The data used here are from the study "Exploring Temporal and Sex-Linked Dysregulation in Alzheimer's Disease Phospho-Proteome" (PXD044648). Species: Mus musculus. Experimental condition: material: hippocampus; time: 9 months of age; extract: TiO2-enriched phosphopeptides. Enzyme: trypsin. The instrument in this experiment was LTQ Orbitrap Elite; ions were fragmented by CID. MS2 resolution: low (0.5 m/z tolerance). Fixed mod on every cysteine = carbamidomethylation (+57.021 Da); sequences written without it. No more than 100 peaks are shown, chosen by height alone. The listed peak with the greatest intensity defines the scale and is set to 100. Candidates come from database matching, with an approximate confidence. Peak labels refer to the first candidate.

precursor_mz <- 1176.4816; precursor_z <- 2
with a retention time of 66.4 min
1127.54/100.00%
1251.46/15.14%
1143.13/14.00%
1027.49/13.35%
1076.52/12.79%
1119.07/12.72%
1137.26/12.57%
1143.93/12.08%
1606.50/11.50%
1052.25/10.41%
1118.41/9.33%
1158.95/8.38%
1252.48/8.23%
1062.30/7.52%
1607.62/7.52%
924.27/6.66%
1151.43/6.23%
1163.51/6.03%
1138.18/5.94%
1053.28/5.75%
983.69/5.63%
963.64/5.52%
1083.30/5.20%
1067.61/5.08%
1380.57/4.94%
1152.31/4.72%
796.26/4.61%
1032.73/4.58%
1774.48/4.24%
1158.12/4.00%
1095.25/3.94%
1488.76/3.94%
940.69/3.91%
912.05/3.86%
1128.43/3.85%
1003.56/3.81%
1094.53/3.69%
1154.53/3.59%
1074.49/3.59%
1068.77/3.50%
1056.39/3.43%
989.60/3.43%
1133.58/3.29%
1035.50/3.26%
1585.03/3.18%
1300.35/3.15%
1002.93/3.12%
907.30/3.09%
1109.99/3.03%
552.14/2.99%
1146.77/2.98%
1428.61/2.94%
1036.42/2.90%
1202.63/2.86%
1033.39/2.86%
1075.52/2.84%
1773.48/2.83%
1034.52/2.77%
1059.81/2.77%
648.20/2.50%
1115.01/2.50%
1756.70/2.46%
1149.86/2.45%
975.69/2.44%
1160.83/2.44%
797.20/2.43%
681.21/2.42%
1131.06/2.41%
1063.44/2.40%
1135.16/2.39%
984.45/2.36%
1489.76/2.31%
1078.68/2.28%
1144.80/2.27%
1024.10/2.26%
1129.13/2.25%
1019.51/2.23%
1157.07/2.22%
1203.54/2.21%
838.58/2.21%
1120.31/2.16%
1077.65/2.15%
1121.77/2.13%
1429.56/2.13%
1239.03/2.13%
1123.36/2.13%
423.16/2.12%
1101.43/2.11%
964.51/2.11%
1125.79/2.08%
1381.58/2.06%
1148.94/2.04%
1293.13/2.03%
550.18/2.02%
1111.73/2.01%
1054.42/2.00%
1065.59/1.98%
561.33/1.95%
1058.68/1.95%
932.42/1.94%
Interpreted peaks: 423.16 = y3 +FEK, 552.14 = y4 +E, 681.21 = y5 +E, 796.26 = y6 +D, 924.27 = y7 +Q, 1052.25 = y8 +Q, 1251.46 = y10 +AQ, 1380.57 = y11 +E, 1606.50 = y13 +PE, 1773.48 = y14 +S[+79.9663], 1076.52 = y18(2+), 1101.43 = b10, 1300.35 = b12 +AQ, 1428.61 = b13 +Q, 907.30 = y7-NH3, 1027.49 = y18-H3PO4(2+), 648.20 = b7-H3PO4, 1083.30 = b10-H2O, 1074.49 = b11-H3PO4, 1127.54 = prec-H3PO4(2+), 797.20 = y6 isotope, 1053.28 = y8 isotope, 1075.52 = b11-H3PO4 isotope, 1252.48 = y10 isotope, 1381.58 = y11 isotope, 1429.56 = b13 isotope, 1607.62 = y13 isotope
Possible peptides:
* SLSSGFS[+79.9663]PEEAQQQDEEFEK, probability 0.99
Molecular formula: C96H143N24O43P
Theoretical neutral mass: 2350.9478 Da
Explained intensity: 47%
Cleavages seen: 11 of 19
Protein: 182 kDa tankyrase-1-binding protein (Tnks1bp1, P58871)
Neutral mass: 2350.949 Da
Order not shown by the fragments: S1-L2, S3-F6, P8-E9, A11-Q12, F18-K20